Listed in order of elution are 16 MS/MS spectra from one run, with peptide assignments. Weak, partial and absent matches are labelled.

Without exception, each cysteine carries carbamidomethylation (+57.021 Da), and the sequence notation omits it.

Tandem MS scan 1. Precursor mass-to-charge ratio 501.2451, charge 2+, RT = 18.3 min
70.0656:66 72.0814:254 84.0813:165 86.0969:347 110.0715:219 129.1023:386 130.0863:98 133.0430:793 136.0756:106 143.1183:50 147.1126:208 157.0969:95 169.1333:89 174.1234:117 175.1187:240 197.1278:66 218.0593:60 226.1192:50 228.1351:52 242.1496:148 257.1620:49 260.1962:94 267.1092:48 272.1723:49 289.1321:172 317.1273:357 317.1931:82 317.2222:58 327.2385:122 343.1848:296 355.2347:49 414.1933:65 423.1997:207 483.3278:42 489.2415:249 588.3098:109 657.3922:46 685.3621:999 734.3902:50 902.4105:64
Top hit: VGCPVGDAAR (99%)
Matched intensity: 68%
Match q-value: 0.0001
Order taken from the database: G6-D7
Fragment ions:
175.1187: y1
317.1931: y3
489.2415: y5
588.3098: y6
685.3621: y7
343.1848: y7(2+)
423.1997: y8(2+)
902.4105: y9
157.0969: b2
317.1273: b3
414.1933: y8-H2O(2+)
129.1023: a2
289.1321: a3
169.1333: int(PV-CO)
197.1278: int(PV)
218.0593: int(GC)
70.0656: imm P
72.0814: imm V
133.0430: imm C(cam)

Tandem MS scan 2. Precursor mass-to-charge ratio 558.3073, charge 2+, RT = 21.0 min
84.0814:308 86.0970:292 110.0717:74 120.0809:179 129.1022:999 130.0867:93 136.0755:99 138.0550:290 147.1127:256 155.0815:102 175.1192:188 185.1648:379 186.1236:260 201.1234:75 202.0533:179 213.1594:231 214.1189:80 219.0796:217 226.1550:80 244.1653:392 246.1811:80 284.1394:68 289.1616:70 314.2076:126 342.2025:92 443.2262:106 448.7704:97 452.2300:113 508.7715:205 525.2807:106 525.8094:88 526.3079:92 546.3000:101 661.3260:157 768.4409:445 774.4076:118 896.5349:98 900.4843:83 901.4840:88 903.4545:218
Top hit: VIELDKENR (50%); or VLELDKENR (50%)
Fragment ions (first sequence):
175.1192: y1
289.1616: y2
546.3000: y4
661.3260: y5
774.4076: y6
903.4545: y7
452.2300: y7(2+)
508.7715: y8(2+)
213.1594: b2
342.2025: b3
443.2262: y7-H2O(2+)
185.1648: a2
314.2076: a3
84.0814: imm K-NH3
86.0970: imm L/I

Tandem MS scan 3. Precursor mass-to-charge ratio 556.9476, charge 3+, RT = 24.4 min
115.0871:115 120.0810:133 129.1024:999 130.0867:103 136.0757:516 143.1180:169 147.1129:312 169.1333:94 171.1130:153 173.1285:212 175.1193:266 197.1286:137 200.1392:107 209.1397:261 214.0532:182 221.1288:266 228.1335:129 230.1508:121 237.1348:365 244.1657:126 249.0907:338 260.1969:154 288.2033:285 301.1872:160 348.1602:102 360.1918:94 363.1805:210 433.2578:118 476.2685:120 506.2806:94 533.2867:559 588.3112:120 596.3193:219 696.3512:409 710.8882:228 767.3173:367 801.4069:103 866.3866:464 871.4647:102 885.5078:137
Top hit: KLTKDDGSQYGLGMR (90%)
Matched intensity: 24%
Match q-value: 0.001
Order taken from the database: K1-Q9, G13-M14
Fragment ions:
175.1193: y1
363.1805: y3
476.2685: y4
533.2867: y5
696.3512: y6
228.1335: int(GLG)
136.0757: imm Y

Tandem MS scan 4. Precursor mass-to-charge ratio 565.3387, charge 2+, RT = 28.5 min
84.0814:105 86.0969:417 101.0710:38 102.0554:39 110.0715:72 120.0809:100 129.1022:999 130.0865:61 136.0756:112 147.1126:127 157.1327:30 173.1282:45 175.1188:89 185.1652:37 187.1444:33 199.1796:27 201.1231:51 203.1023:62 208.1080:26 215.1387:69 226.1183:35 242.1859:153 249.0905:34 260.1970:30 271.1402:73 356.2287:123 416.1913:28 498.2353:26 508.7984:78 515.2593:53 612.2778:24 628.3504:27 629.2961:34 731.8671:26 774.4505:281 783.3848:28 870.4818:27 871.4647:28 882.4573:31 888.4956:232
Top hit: IKNPGNFVIK (99%)
Matched intensity: 73%
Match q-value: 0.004
Order taken from the database: P4-V8
Fragment ions:
147.1126: y1
260.1970: y2
774.4505: y7
888.4956: y8
508.7984: y9(2+)
242.1859: b2
356.2287: b3
870.4818: b8
129.1022: y1-H2O
130.0865: y1-NH3
871.4647: y8-NH3
416.1913: int(PGNF)
515.2593: int(PGNFV)
84.0814: imm K-NH3
86.0969: imm L/I
120.0809: imm F

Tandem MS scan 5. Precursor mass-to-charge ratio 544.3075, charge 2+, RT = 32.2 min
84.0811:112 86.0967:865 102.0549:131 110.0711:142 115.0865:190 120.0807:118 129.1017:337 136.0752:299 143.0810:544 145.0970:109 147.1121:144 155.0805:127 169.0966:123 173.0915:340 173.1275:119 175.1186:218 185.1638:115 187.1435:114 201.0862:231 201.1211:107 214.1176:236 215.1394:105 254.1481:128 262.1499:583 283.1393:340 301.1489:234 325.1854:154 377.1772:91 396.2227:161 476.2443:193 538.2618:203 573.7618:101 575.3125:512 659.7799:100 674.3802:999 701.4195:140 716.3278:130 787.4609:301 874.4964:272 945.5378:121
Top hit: AAASIVVVDSR (99%)
Matched intensity: 63%
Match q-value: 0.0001
Order taken from the database: none
Fragment ions:
175.1186: y1
262.1499: y2
377.1772: y3
476.2443: y4
575.3125: y5
674.3802: y6
787.4609: y7
874.4964: y8
945.5378: y9
143.0810: b2
214.1176: b3
301.1489: b4
283.1393: b4-H2O
396.2227: b5-H2O
115.0865: a2
173.1275: int(SI-CO)
201.1211: int(SI)
86.0967: imm L/I

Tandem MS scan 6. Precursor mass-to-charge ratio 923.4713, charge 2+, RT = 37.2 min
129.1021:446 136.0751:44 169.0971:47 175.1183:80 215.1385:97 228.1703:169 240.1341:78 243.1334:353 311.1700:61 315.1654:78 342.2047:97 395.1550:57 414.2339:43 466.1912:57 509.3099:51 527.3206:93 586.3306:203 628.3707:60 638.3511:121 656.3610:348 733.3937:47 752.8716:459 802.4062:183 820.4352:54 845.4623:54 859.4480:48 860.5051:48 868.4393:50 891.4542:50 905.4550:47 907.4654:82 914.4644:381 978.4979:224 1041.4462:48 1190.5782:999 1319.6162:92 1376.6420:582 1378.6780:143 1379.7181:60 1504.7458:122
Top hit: ELVKGEPDASSFPSGGLR (99%)
Matched intensity: 79%
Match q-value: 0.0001
Order taken from the database: E1-L2, P7-D8, P13-L17
Fragment ions:
175.1183: y1
586.3306: y6
733.3937: y7
820.4352: y8
907.4654: y9
978.4979: y10
1190.5782: y12
1319.6162: y13
1376.6420: y14
1504.7458: y15
752.8716: y15(2+)
802.4062: y16(2+)
243.1334: b2
342.2047: b3
527.3206: b5
656.3610: b6
868.4393: b8
509.3099: b5-H2O
638.3511: b6-H2O
215.1385: a2
914.4644: precursor-H2O(2+)
228.1703: int(VK)
315.1654: int(KGE)
414.2339: int(VKGE)

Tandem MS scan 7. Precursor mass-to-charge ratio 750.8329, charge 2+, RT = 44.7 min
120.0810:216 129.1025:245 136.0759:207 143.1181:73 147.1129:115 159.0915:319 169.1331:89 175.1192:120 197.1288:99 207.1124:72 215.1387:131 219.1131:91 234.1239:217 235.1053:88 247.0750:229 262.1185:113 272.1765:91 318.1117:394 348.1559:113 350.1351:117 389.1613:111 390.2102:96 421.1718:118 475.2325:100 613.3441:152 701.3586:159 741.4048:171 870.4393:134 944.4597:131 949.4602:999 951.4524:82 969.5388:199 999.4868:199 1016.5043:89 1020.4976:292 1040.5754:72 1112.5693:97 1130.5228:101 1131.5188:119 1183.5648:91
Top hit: MDAYAPTMMSVGAR (90%)
Matched intensity: 40%
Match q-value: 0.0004
Order taken from the database: M1-D2, P6-A13
Fragment ions:
175.1192: y1
949.4602: y9
475.2325: y9(2+)
1020.4976: y10
1183.5648: y11
247.0750: b2
318.1117: b3
350.1351: int(DAY)
421.1718: int(DAYA)
136.0759: imm Y

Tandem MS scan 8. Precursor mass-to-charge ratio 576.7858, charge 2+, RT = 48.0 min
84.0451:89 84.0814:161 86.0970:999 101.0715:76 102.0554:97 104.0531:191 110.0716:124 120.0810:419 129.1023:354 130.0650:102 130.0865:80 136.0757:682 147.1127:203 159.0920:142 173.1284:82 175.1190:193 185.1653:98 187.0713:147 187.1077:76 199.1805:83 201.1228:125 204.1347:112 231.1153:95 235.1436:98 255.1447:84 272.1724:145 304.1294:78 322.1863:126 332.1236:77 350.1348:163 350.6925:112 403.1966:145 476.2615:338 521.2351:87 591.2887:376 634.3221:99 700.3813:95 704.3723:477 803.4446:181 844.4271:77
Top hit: EGYVLDGFPR (99%)
Matched intensity: 60%
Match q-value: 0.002
Order taken from the database: E1-G2, G7-F8
Fragment ions:
175.1190: y1
272.1724: y2
476.2615: y4
591.2887: y5
704.3723: y6
803.4446: y7
187.0713: b2
350.1348: b3
255.1447: y2-NH3
332.1236: b3-H2O
102.0554: a1
84.0451: imm E-H2O
86.0970: imm L/I
120.0810: imm F
136.0757: imm Y

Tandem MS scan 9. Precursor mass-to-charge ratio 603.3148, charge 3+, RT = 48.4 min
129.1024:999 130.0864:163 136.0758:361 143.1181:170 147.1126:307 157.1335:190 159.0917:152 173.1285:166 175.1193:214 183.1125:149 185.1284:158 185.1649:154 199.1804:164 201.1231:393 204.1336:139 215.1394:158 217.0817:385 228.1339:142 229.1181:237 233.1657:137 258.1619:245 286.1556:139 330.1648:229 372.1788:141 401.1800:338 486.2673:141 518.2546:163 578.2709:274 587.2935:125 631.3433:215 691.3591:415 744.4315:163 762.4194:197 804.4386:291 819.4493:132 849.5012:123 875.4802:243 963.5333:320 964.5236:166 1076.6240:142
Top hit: GGGFIDKM[+15.9949]IELLQADGK (90%)
Matched intensity: 24%
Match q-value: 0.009
Order taken from the database: G1-E10, Q13-D15
Fragment ions:
147.1126: y1
204.1336: y2
518.2546: y5
631.3433: y6
744.4315: y7
129.1024: y1-H2O
130.0864: y1-NH3

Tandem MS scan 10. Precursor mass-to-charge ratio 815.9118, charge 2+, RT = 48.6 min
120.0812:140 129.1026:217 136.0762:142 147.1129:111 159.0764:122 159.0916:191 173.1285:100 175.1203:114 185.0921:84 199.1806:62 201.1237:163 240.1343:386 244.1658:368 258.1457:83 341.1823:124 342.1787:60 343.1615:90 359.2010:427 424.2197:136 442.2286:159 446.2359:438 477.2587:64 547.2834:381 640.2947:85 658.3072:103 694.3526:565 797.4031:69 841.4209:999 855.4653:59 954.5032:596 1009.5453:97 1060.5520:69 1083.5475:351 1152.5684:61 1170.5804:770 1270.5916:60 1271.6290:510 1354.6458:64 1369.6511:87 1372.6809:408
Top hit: GTVTTSEIFFTSPSR selected as M+1 (90%)
Matched intensity: 78%
Order taken from the database: G1-T2, S6-E7, P13-S14
Fragment ions:
175.1203: y1
359.2010: y3
446.2359: y4
547.2834: y5
694.3526: y6
841.4209: y7
954.5032: y8
1170.5804: y10
1372.6809: y12
159.0764: b2
258.1457: b3
1083.5475: b10
1271.6290: b12
342.1787: y3-NH3
1152.5684: y10-H2O
240.1343: b3-H2O
341.1823: b4-H2O
442.2286: b5-H2O
658.3072: b7-H2O
173.1285: int(TV-CO)
185.0921: int(SP)
201.1237: int(TV)
120.0812: imm F

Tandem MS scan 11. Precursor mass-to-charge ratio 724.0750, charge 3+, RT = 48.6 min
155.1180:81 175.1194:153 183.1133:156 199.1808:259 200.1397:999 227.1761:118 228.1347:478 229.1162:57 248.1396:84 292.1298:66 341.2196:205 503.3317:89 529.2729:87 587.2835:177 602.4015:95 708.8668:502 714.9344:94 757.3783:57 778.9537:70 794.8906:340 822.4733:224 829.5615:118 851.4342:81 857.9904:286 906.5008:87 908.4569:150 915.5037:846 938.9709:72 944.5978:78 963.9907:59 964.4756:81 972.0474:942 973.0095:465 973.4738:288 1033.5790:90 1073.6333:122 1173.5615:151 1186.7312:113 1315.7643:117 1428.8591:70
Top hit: NLIDASQLELEDKVVSIKR (99%)
Matched intensity: 65%
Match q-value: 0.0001
Order taken from the database: N1-L2, K13-V14, S16-K18
Fragment ions:
175.1194: y1
503.3317: y4
602.4015: y5
829.5615: y7
944.5978: y8
1073.6333: y9
1186.7312: y10
1315.7643: y11
1428.8591: y12
714.9344: y12(2+)
778.9537: y13(2+)
822.4733: y14(2+)
857.9904: y15(2+)
915.5037: y16(2+)
972.0474: y17(2+)
228.1347: b2
341.2196: b3
906.5008: y16-H2O(2+)
200.1397: a2
199.1808: int(LI-CO)
227.1761: int(LI)

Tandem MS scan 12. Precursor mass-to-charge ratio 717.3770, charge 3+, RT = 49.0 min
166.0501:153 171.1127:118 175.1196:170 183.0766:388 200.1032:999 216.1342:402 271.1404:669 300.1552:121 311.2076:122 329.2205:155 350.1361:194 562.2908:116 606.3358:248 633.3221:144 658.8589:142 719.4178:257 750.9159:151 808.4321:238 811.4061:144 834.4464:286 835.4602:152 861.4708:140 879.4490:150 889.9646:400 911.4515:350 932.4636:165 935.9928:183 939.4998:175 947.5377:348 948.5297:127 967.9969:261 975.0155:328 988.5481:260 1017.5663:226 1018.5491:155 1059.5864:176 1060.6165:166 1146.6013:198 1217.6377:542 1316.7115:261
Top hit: SKIAEYM[+15.9949]NHLIDIGVAGFR (99%)
Matched intensity: 32%
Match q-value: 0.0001
Order taken from the database: S1-K2, A4-E5, Y6-H9, G14-F18
Fragment ions:
175.1196: y1
606.3358: y6
719.4178: y7
834.4464: y8
947.5377: y9
1060.6165: y10
811.4061: y14(2+)
911.4515: y16(2+)
967.9969: y17(2+)
216.1342: b2
329.2205: b3
879.4490: y16-CH4SO(2+)
935.9928: y17-CH4SO(2+)
311.2076: b3-H2O

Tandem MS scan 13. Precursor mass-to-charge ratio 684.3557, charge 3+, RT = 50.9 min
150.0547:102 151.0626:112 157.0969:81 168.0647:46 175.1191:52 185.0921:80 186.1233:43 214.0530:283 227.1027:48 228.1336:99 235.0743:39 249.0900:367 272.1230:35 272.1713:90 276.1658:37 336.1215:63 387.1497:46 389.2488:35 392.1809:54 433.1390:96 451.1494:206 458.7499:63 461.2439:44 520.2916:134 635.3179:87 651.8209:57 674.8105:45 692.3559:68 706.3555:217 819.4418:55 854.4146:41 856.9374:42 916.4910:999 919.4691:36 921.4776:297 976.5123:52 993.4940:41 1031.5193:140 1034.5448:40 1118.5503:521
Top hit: NVQGYPSTAVLPYSQALSR (60%)
Fragment ions:
175.1191: y1
921.4776: y8
461.2439: y8(2+)
1034.5448: y9
919.4691: y17(2+)
186.1233: a2
Another precursor seems to contribute: TM[+15.9949]SDPIADMLTR, 2+, precursor 683.82. Ions: b2 249.0900, y2 276.1658, b3 336.1215, y3 389.2488, b4 451.1494, y4 520.2916, y5 635.3179, y6 706.3555, y7 819.4418, y8 916.4910, y9 1031.5193, y10 1118.5503

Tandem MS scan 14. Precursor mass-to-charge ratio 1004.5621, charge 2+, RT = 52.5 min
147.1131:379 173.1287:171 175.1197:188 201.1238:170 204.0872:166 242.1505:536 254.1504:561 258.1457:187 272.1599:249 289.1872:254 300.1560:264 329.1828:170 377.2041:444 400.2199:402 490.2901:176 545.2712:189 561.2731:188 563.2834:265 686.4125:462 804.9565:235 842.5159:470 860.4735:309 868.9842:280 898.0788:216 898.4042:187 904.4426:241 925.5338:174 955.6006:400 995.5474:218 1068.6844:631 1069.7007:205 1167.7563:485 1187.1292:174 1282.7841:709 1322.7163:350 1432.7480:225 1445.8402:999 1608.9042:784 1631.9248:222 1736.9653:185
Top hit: ASIQYYDVIIRPVITEK (99%)
Matched intensity: 82%
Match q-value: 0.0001
Order taken from the database: A1-S2, P12-V13, T15-E16
Fragment ions:
147.1131: y1
377.2041: y3
490.2901: y4
686.4125: y6
842.5159: y7
955.6006: y8
1068.6844: y9
1167.7563: y10
1282.7841: y11
1445.8402: y12
1608.9042: y13
804.9565: y13(2+)
1736.9653: y14
868.9842: y14(2+)
925.5338: y15(2+)
272.1599: b3
400.2199: b4
563.2834: b5
1322.7163: b11
1631.9248: b14
258.1457: y2-H2O
860.4735: y14-NH3(2+)
254.1504: b3-H2O
545.2712: b5-H2O
995.5474: precursor-H2O(2+)
173.1287: int(SI-CO)
201.1238: int(SI)
242.1505: int(IQ)
329.1828: int(SIQ)

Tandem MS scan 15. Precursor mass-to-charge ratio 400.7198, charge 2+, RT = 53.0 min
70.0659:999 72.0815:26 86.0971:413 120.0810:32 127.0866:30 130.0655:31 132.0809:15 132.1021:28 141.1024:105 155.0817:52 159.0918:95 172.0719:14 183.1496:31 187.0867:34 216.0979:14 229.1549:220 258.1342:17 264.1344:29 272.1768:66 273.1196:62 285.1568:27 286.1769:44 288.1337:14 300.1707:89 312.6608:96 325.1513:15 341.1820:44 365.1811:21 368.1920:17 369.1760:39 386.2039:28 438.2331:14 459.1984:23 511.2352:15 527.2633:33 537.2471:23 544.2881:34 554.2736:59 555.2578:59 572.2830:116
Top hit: LGNWTPL (75%)
Fragment ions:
132.1021: y1
229.1549: y2
285.1568: b3
572.2830: b5
554.2736: b5-H2O
555.2578: b5-NH3
544.2881: a5
172.0719: int(GN)
288.1337: int(WT)
459.1984: int(GNWT)
70.0659: imm P
86.0971: imm L/I
159.0918: imm W

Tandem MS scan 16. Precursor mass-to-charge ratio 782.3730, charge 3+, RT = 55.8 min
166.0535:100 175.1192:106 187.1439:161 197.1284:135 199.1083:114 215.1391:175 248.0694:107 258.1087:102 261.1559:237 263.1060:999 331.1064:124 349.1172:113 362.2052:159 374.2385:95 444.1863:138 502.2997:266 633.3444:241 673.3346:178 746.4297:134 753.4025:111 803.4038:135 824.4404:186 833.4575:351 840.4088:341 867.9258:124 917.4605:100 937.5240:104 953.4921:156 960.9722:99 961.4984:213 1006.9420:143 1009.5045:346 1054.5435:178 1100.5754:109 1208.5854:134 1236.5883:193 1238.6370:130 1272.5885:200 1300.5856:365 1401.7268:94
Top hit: SCTIVGDDPFAQTITDYVSAGK (90%)
Matched intensity: 18%
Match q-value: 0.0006
Order taken from the database: S1-C2, I4-Q12, T15-V18, S19-K22
Fragment ions:
362.2052: y4
840.4088: y8
953.4921: y9
1054.5435: y10
248.0694: b2
349.1172: b3
331.1064: b3-H2O
444.1863: b4-H2O

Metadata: The proteins had been digested by trypsin.